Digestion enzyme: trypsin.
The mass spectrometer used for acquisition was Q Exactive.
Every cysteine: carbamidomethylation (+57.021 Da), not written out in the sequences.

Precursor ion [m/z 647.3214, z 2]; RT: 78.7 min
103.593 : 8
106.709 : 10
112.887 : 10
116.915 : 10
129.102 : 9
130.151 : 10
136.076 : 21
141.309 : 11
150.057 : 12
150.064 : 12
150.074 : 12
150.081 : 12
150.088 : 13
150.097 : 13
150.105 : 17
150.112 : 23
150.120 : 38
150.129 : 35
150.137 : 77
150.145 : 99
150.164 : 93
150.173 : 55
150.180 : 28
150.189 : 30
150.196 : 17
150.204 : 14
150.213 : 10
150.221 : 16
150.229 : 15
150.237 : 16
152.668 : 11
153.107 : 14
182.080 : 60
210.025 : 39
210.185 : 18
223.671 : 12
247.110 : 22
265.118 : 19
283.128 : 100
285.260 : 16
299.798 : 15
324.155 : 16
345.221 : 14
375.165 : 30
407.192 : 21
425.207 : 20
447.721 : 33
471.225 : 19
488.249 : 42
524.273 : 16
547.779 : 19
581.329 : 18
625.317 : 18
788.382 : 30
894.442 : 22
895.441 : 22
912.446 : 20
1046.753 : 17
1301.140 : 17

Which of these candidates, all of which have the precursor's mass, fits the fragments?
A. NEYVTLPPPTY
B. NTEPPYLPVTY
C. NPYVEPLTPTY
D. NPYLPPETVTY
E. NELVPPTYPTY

D (NPYLPPETVTY).

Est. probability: 0.99
Matched peaks: 136.076 Y immonium, 182.080 y1, 265.118 y2-H2O, 283.128 y2, 324.155 PPE internal, 375.165 b3, 471.225 b4-NH3, 488.249 b4, 524.273 PPETV internal, 625.317 PPETVT internal, 788.382 y7-H2O, 912.446 b8